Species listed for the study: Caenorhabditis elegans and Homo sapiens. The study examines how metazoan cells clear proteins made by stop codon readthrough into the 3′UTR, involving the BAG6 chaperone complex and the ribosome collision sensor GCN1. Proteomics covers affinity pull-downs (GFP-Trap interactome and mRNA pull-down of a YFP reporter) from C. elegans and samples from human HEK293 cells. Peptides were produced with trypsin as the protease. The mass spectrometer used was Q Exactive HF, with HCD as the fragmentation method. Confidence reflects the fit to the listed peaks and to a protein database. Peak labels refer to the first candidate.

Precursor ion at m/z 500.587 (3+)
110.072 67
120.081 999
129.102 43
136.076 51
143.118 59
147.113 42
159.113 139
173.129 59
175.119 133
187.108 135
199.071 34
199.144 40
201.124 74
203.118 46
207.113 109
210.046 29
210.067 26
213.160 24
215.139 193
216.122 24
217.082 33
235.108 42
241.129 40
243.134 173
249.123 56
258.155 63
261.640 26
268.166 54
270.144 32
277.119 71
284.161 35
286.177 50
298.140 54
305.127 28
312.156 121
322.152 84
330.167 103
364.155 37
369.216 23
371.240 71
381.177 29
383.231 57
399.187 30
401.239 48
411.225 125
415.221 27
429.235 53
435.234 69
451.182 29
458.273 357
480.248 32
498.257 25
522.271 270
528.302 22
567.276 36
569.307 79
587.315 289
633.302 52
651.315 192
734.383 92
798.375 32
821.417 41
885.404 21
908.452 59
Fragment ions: 175.119: y1 +R; 322.152: y2 +M[Oxidation]; 435.234: y3 +I; 522.271: y4 +S; 261.640: y4^2; 651.315: y5 +E; 798.375: y6 +F; 885.404: y7 +S; 243.134: b2 +LE; 330.167: b3 +S; 429.235: b4 +V; 528.302: b5 +V; 258.155: y2-64; 305.127: y2-17; 371.240: y3-64; 458.273: y4-64; 587.315: y5-64; 633.302: y5-18; 734.383: y6-64; 821.417: y7-64; 908.452: y8-64; 312.156: b3-18; 411.225: b4-18; 215.139: a2; 401.239: a4; 159.113: internal SV-28; 173.129: internal SI-28; 187.108: internal SV; 199.071: internal ES-18; 199.144: internal VV; 201.124: internal SI; 207.113: internal SF-28; 217.082: internal ES; 235.108: internal SF; 249.123: internal FE-28; 268.166: internal SVV-18; 277.119: internal FE; 286.177: internal SVV; 415.221: internal ESVV; 451.182: internal SSFE; 120.081: immonium F
Possible peptides:
#1 LESVVSSFESIM[Oxidation]R: near certain, 99%
Calculated monoisotopic mass: 1498.7337 Da; Bonds covered: 11 of 12; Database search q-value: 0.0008; Species: Caenorhabditis elegans; Precursor neutral mass: 1498.739 Da; Stretches of unproven order: L1-E2